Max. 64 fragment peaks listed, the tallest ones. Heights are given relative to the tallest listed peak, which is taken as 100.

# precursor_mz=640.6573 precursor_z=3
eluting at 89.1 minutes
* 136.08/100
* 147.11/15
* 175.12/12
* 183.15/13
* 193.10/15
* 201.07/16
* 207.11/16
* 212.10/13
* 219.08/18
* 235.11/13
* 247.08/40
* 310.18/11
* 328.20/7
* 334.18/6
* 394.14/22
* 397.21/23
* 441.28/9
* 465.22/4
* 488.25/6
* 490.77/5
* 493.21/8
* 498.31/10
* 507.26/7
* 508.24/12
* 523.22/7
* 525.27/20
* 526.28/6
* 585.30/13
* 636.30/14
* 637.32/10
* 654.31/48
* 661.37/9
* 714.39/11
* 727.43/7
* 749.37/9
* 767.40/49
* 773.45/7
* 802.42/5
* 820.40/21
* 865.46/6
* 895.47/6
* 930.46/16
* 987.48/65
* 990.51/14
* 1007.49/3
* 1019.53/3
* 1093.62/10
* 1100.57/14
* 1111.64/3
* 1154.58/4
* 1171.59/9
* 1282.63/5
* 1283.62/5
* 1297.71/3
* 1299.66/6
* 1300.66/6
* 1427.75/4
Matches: {"MDFVKQALGYLEQSYK": "high, 99%"}
PTMs: none | Chemical formula: C88H134N20O26S | Cleavages seen: 14 of 15 | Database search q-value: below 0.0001 | Observed mass: 1918.950 Da | Order taken from the database: M1-D2
Explained peaks: imm. Y (136.08) | y8 (987.48) | y6 (767.40) | y5 (654.31) | b2 (247.08) | y3 (397.21) | b3 (394.14) | b7 (820.40) | y4 (525.27) | a2 (219.08) | y7 (930.46) | y1 (147.11) | b9 (990.51) | y9 (1100.57) | y5-H2O (636.30) | y4-NH3 (508.24) | y2 (310.18) | y12^2 (714.39) | b6 (749.37) | y10 (1171.59) | KQAL internal (441.28) | b4 (493.21) | KQA internal (328.20) | y4-H2O (507.26) | LGY internal (334.18) | y11 isotope (1300.66) | y11 (1299.66) | y11-NH3 (1282.63) | a4 (465.22) | y12 (1427.75) | y10-NH3 (1154.58)

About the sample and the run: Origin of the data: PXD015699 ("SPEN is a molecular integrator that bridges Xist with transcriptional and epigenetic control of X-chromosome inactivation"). Species of origin: Mus musculus. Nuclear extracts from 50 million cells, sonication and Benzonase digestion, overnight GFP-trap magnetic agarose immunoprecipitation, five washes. Sample conditions: material: nuclear extract; extract: GFP-trap immunoprecipitate. Digestion enzyme: trypsin. Note that the data were acquired on Q Exactive HF-X with HCD fragmentation.